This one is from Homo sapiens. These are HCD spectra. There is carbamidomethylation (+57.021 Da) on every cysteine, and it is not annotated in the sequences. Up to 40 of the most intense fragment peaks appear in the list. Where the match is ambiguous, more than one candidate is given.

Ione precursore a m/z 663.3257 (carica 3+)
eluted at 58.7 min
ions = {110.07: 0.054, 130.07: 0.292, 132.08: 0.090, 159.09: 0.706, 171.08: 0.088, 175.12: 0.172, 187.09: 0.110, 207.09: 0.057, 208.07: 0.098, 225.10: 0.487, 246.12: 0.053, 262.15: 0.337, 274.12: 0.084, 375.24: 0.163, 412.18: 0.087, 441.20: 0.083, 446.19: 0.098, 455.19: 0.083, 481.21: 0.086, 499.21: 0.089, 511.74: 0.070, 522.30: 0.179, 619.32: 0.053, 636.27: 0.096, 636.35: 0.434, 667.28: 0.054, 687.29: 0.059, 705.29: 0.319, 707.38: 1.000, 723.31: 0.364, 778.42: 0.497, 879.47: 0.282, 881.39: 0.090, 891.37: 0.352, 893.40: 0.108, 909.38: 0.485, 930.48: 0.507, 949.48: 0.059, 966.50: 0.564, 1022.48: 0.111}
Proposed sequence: SHPEGGASWLSTAANFLSR
Certainty: confident, 99%
Calculated mass: 1986.9548 Da; Mass error: +0.2 ppm; Bonds covered: 12 of 18; Protein: Armadillo repeat-containing protein 1 (ARMC1, Q9NVT9); Location: 260-278; Residues the ladder does not order: S1-H2, P3-A7, A14-N15
Labelled peaks: 110.07 (imm. H), 159.09 (imm. W), 175.12 (y1), 207.09 (b2-H2O), 225.10 (b2), 262.15 (y2), 274.12 (b6-H2O^2), 375.24 (y3), 412.18 (internal PEGGA), 446.19 (b9-H2O^2), 455.19 (b9^2), 499.21 (internal PEGGAS), 511.74 (b10^2), 522.30 (y4), 619.32 (y5-NH3), 636.27 (b7), 705.29 (b8-H2O), 707.38 (y6), 723.31 (b8), 778.42 (y7), 879.47 (y8), 881.39 (a9), 891.37 (b9-H2O), 909.38 (b9), 949.48 (y9-NH3), 966.50 (y9), 1022.48 (b10)